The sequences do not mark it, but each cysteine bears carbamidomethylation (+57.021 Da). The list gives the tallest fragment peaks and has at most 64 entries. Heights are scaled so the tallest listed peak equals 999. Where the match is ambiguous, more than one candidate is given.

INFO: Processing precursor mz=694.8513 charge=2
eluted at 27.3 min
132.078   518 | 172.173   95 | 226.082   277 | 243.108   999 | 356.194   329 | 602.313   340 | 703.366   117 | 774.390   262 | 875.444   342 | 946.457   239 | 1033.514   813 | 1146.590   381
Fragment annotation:
226.082 → b2-NH3
243.108 → b2
356.194 → b3
602.313 → y5
703.366 → y6
774.390 → y7
875.444 → y8
1033.514 → y10
1146.590 → y11
What it could be:
- NQISATATPGCIR 0.99
Modified residues: only the fixed ones
Calculated monoisotopic mass: 1387.6878 Da
Precursor mass error: +0.2 ppm
Matched intensity: 82%
Bonds covered: 6 of 12
Neutral mass: 1387.688 Da
Order not fixed by the main ion series: N1-Q2, S4-A5, P9-R13

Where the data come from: Sample source (organism): Microbacterium sp. Experimental condition: strain: HG3. The peptides come from proteins digested with trypsin. Spectra from Q Exactive HF.